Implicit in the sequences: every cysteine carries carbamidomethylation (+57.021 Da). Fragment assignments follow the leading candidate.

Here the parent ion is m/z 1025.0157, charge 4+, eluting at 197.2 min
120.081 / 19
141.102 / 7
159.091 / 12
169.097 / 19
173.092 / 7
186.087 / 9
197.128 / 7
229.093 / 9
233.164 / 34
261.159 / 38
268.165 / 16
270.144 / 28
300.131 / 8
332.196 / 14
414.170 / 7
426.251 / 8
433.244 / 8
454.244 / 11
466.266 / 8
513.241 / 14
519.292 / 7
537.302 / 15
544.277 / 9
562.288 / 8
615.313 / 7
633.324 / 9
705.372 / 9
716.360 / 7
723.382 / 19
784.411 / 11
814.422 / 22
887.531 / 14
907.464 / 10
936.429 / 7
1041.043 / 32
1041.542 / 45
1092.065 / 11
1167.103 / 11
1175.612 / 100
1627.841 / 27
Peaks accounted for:
887.531: y8
1627.841: y15
814.422: y15^2
907.464: y16^2 +W
1041.043: y19^2 +PVA
1175.612: y22^2 +PAT
261.159: b2 +LF
332.196: b3 +A
433.244: b4 +T
562.288: b5 +E
633.324: b6 +A
936.429: b9 +TSD
1167.103: y22-NH3^2
544.277: b5-H2O
615.313: b6-H2O
716.360: b7-H2O
233.164: a2
141.102: internal PA-CO
169.097: internal PA
173.092: internal AT
186.087: internal NA
197.128: internal VP
229.093: internal NN
268.165: internal VPA
270.144: internal PAT
300.131: internal NAN
414.170: internal NANN
454.244: internal PVAW
466.266: internal PATPV
537.302: internal PATPVA
120.081: immonium F
159.091: immonium W
1041.542: y19^2+i
Best hit: LFATEATSDWLNANNVPATPVAWPSQEGQNPSLSSIRK [probable]
Chemical formula: C181H278N50O59
Monoisotopic mass: 4096.0290 Da
Precursor mass error: +1.1 ppm
Backbone bonds with an ion: 11 of 37
Protein match: Carbamoyl-phosphate synthase [ammonia], mitochondrial (CPS1, P31327)
Taxon: Homo sapiens
Order not shown by the fragments: L1-F2, T7-D9, W10-V16, P17-T19, P20-A22, P24-N30, P31-K38

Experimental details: Sampled organism(s): Homo sapiens. The sample: method: Q Exactive, LC-MS/MS. The peptides result from digestion with trypsin. The peptide ions were fragmented by HCD.